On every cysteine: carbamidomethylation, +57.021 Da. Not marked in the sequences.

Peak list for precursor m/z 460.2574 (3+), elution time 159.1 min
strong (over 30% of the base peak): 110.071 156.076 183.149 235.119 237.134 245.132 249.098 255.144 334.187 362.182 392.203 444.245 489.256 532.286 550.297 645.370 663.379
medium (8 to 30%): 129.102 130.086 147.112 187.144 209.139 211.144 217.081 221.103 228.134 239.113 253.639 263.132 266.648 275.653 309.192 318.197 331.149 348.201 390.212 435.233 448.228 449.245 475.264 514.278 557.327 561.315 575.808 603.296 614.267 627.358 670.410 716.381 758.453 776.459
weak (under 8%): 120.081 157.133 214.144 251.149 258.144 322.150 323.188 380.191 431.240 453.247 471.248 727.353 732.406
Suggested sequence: PIHTTILNPHVH
Confidence: 0.99
Molecular formula: C63H99N19O16
Calculated mass: 1377.7517 Da
Mass error: -1.0 ppm
Bond coverage: 10 of 11
Measured neutral mass: 1377.750 Da
Peak identities: 156.076: y(1)+ +H; 255.144: y(2)+ +V; 392.203: y(3)+ +H; 489.256: y(4)+ +P; 245.132: y(4)++; 603.296: y(5)+ +N; 716.381: y(6)+ +L; 390.212: y(10)+++; 211.144: b(2)+ +PI; 348.201: b(3)+ +H; 449.245: b(4)+ +T; 550.297: b(5)+ +T; 275.653: b(5)++; 663.379: b(6)+ +I; 776.459: b(7)+ +L; 237.134: y(2)-H2O+; 471.248: y(4)-H2O+; 575.808: y(10)-H2O++; 431.240: b(4)-H2O+; 532.286: b(5)-H2O+; 266.648: b(5)-H2O++; 645.370: b(6)-H2O+; 323.188: b(6)-H2O++; 758.453: b(7)-H2O+; 183.149: a(2)+; 221.103: int(HT-H2O); 228.134: int(LN); 235.119: int(PH); 239.113: int(HT); 251.149: int(IH); 334.187: int(PHV); 448.228: int(NPHV); 453.247: int(IHTT); 110.071: immonium H

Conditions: Sample: Homo sapiens. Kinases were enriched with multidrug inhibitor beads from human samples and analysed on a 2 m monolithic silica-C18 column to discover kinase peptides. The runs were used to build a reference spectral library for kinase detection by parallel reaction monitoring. Sample conditions: extract: multidrug inhibitor bead kinase enrichment; method: 2 m monolithic silica-C18 column, Q Exactive. Fragmentation mode: HCD.